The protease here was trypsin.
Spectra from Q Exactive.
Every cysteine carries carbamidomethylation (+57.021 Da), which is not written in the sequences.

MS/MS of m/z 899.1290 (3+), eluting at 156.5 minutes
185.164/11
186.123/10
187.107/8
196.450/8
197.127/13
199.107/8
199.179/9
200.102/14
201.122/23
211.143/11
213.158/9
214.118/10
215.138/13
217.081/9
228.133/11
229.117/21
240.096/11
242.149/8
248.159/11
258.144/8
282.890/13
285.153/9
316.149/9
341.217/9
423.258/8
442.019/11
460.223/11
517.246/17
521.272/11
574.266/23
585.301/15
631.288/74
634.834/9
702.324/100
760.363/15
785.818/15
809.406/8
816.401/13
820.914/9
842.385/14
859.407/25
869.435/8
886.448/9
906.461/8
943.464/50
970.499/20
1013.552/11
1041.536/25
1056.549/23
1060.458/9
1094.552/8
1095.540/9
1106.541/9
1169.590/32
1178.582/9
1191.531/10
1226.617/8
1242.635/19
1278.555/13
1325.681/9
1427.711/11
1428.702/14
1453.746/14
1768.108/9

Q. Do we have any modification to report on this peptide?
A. Nope.

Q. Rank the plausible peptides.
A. LTMREEPLAQVGQWLGAMFNYLK
Confidence in the match: 99%

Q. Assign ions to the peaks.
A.
y3+	423.258
y7+	886.448
y8+	943.464
y9+	1056.549
y10+	1242.635
y12+	1427.711
b2+	215.138
b6+	760.363
b8+	970.499
b9+	1041.536
b9++	521.272
b10+	1169.590
b10++	585.301
b11++	634.834
b12+	1325.681
b13+	1453.746
b2-H2O+	197.127
internal LGA	242.149
internal QVG	285.153
y12+ isotope	1428.702